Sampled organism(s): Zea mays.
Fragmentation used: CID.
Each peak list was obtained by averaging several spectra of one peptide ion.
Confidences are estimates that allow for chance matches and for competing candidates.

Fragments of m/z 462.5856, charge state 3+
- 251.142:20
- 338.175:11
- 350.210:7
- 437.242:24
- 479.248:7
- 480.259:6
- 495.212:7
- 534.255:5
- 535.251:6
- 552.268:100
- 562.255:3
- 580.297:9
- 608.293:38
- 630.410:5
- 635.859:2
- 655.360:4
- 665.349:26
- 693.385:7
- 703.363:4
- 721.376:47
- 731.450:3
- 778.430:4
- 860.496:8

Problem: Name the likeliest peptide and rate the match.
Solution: LHVEELIDVYR [99%]

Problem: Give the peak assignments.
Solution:
552.27	y4
721.38	b6
608.29	b5
665.35	y5
437.24	y3
251.14	b2
338.18	y2
580.30	a5
350.21	b3
693.39	a6
495.21	int. HVEE
479.25	b4
535.25	y4-NH3
534.26	y4-H2O
778.43	y6
703.36	b6-H2O

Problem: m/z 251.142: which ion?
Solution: For m/z 251.142, the assignment is b2: the first 2 residues (LH), charge 1+.

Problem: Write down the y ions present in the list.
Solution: y2, y3, y4, y5 and y6.